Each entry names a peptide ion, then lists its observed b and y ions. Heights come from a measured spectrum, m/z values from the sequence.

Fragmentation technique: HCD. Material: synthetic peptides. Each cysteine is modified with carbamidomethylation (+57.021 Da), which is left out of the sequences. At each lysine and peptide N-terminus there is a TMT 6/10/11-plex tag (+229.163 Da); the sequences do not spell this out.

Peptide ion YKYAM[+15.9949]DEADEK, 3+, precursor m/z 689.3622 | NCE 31
#1 375.749 ... 21 [b2^2]
#2 376.276 ... 32 [y1]
#3 393.234 ... 13 [b1]
#4 457.281 ... 29 [b3^2]
#5 492.800 ... 54 [b4^2]
#6 505.318 ... 97 [y2]
#7 541.747 ... 1 [y7^2]
#8 566.317 ... 24 [b5^2]
#9 620.345 ... 43 [y3]
#10 623.831 ... 100 [b6^2]
#11 688.352 ... 48 [b7^2]
#12 691.382 ... 53 [y4]
#13 723.871 ... 19 [b8^2]
#14 781.384 ... 62 [b9^2]
#15 820.425 ... 91 [y5]
#16 837.426 ... 13 [y10^2]
#17 845.905 ... 16 [b10^2]
#18 913.555 ... 6 [b3]
#19 935.452 ... 32 [y6]
#20 984.592 ... 6 [b4]
#21 1082.487 ... 8 [y7]
#22 1153.524 ... 4 [y8]
#23 1246.654 ... 2 [b6]
#24 1316.588 ... 4 [y9]
#25 1690.803 ... 3 [b10]

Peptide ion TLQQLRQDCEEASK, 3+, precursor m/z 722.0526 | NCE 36
#1 331.218 ... 24 [b1]
#2 376.276 ... 49 [y1]
#3 444.302 ... 15 [b2]
#4 463.308 ... 37 [y2]
#5 485.306 ... 12 [b6^2]
#6 534.345 ... 49 [y3]
#7 606.849 ... 100 [b8^2]
#8 663.387 ... 32 [y4]
#9 700.419 ... 63 [b4]
#10 732.869 ... 10 [y10^2]
#11 751.385 ... 27 [b10^2]
#12 792.430 ... 29 [y5]
#13 813.503 ... 20 [b5]
#14 815.906 ... 29 [b11^2]
#15 851.425 ... 24 [b12^2]
#16 860.928 ... 15 [y12^2]
#17 917.470 ... 39 [y13^2]
#18 952.461 ... 44 [y6]
#19 1067.488 ... 10 [y7]

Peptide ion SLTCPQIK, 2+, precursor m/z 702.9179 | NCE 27
#1 317.202 ... 27 [b1]
#2 376.276 ... 72 [y1]
#3 430.286 ... 36 [b2]
#4 489.360 ... 22 [y2]
#5 531.334 ... 36 [b3]
#6 617.418 ... 5 [y3]
#7 691.365 ... 68 [b4]
#8 714.471 ... 100 [y4]
#9 874.502 ... 24 [y5]
#10 916.476 ... 14 [b6]
#11 1029.560 ... 17 [b7]
#12 1088.634 ... 17 [y7]

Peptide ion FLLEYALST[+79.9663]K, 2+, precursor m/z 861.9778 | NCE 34
#1 376.276 ... 100 [y1]
#2 377.239 ... 82 [b1]
#3 490.323 ... 83 [b2]
#4 603.407 ... 58 [b3]
#5 644.322 ... 4 [y3]
#6 732.449 ... 85 [b4]
#7 757.406 ... 6 [y4]
#8 828.443 ... 2 [y5]
#9 895.513 ... 50 [b5]
#10 966.550 ... 52 [b6]
#11 991.506 ... 5 [y6]
#12 1079.634 ... 52 [b7]
#13 1120.549 ... 3 [y7]
#14 1166.666 ... 12 [b8]
#15 1233.633 ... 5 [y8]

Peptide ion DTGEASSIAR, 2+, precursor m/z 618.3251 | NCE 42
#1 175.119 ... 100 [y1]
#2 246.156 ... 12 [y2]
#3 345.197 ... 62 [b1]
#4 359.240 ... 6 [y3]
#5 446.245 ... 8 [b2]
#6 503.266 ... 9 [b3]
#7 533.304 ... 7 [y5]
#8 632.309 ... 38 [b4]
#9 703.346 ... 24 [b5]
#10 733.384 ... 3 [y7]
#11 790.378 ... 33 [b6]
#12 877.410 ... 41 [b7]
#13 891.453 ... 63 [y9]
#14 990.494 ... 10 [b8]

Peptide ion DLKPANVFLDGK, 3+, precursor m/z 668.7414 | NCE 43
#1 345.197 ... 44 [b1]
#2 376.276 ... 10 [y1]
#3 408.273 ... 32 [b3^2]
#4 433.297 ... 94 [y2]
#5 456.800 ... 5 [b4^2]
#6 458.281 ... 18 [b2]
#7 492.318 ... 19 [b5^2]
#8 548.324 ... 38 [y3]
#9 549.340 ... 100 [b6^2]
#10 598.874 ... 31 [b7^2]
#11 661.408 ... 33 [y4]
#12 672.408 ... 10 [b8^2]
#13 728.950 ... 3 [b9^2]
#14 773.971 ... 2 [y10^2]
#15 786.464 ... 6 [b10^2]
#16 808.477 ... 22 [y5]
#17 815.539 ... 12 [b3]
#18 830.514 ... 4 [y11^2]
#19 907.545 ... 4 [y6]
#20 912.592 ... 1 [b4]
#21 983.629 ... 2 [b5]
#22 1021.588 ... 3 [y7]
#23 1092.625 ... 1 [y8]
#24 1097.672 ... 6 [b6]
#25 1189.678 ... 14 [y9]
#26 1196.740 ... 2 [b7]

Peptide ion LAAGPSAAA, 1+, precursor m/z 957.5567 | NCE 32
#1 343.254 ... 58 [b1]
#2 414.291 ... 100 [b2]
#3 416.214 ... 10 [y5]
#4 473.235 ... 9 [y6]
#5 485.328 ... 98 [b3]
#6 542.350 ... 80 [b4]
#7 544.273 ... 4 [y7]
#8 615.310 ... 14 [y8]
#9 639.403 ... 2 [b5]
#10 726.435 ... 31 [b6]
#11 797.472 ... 47 [b7]
#12 868.509 ... 41 [b8]

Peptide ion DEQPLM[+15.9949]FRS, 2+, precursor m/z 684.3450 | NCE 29
#1 262.151 ... 9 [y2]
#2 345.197 ... 63 [b1]
#3 409.219 ... 13 [y3]
#4 474.240 ... 57 [b2]
#5 602.298 ... 100 [b3]
#6 631.824 ... 35 [b8^2]
#7 669.339 ... 4 [y5]
#8 699.351 ... 8 [b4]
#9 766.392 ... 17 [y6]
#10 812.435 ... 35 [b5]
#11 894.450 ... 14 [y7]
#12 959.471 ... 34 [b6]
#13 1023.493 ... 12 [y8]

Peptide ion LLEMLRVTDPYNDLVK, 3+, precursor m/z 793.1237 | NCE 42
#1 343.254 ... 21 [b1]
#2 376.276 ... 48 [y1]
#3 456.338 ... 11 [b2]
#4 475.344 ... 22 [y2]
#5 493.307 ... 13 [b6^2]
#6 585.381 ... 29 [b3]
#7 588.428 ... 27 [y3]
#8 593.365 ... 6 [b8^2]
#9 650.878 ... 100 [b9^2]
#10 699.405 ... 2 [b10^2]
#11 703.455 ... 9 [y4]
#12 716.421 ... 25 [b4]
#13 780.937 ... 1 [b11^2]
#14 817.498 ... 8 [y5]
#15 829.505 ... 10 [b5]
#16 831.475 ... 2 [y12^2]
#17 837.958 ... 2 [b12^2]
#18 895.471 ... 18 [b13^2]
#19 896.995 ... 2 [y13^2]
#20 952.013 ... 2 [b14^2]
#21 961.516 ... 1 [y14^2]
#22 980.561 ... 4 [y6]
#23 985.607 ... 2 [b6]
#24 1001.548 ... 1 [b15^2]
#25 1018.058 ... 1 [y15^2]
#26 1077.614 ... 32 [y7]
#27 1192.641 ... 1 [y8]
#28 1300.750 ... 10 [b9]